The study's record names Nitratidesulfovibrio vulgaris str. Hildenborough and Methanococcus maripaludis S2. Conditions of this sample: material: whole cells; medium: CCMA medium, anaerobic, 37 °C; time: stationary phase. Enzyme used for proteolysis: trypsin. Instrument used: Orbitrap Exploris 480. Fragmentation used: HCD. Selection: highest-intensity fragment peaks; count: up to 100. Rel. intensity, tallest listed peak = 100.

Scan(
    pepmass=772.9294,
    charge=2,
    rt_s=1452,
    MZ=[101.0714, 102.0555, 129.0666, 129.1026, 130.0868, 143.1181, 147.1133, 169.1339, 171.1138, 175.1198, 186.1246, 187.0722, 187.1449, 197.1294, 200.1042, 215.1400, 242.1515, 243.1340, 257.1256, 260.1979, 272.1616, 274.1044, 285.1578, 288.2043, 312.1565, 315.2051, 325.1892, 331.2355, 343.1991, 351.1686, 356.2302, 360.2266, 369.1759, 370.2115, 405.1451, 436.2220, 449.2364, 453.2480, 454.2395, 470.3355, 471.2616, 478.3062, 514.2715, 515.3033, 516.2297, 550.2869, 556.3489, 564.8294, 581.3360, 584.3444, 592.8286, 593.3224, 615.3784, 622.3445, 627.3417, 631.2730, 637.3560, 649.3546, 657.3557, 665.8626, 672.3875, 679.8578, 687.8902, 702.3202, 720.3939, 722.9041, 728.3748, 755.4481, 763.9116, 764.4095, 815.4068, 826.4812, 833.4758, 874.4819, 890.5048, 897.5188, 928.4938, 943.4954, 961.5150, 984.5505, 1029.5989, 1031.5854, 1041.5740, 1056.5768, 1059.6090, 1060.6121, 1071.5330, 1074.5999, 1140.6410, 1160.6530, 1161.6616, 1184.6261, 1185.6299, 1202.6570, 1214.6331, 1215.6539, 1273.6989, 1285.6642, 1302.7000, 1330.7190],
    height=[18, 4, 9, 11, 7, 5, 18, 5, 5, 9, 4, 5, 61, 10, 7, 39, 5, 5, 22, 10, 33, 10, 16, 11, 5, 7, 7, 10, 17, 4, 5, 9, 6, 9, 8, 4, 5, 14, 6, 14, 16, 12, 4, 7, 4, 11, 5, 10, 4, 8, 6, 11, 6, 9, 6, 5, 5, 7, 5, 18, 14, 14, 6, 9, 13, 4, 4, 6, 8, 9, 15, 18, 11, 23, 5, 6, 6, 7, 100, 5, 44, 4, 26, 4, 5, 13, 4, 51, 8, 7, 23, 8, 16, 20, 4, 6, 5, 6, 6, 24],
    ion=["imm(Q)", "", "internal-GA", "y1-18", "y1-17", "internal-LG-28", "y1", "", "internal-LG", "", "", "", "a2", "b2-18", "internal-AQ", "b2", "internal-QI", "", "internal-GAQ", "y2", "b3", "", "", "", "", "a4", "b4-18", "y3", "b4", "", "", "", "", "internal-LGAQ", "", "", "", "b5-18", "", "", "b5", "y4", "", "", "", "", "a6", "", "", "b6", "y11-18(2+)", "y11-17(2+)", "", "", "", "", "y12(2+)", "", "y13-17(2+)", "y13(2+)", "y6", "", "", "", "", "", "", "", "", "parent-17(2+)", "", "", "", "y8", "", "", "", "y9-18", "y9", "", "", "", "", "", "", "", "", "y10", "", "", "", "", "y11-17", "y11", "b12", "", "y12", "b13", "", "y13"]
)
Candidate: TLGAQISTTGHFAIK - 0.99
Molecular formula: C69H113N19O21
Precursor error: +5.4 ppm
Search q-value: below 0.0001
Source protein: Amino acid ABC transporter, periplasmic amino acid-binding protein (DVU_1238, Q72CP5)
Residues: 131-145
Organism: Nitratidesulfovibrio vulgaris
Order taken from the database: T1-L2, G10-H11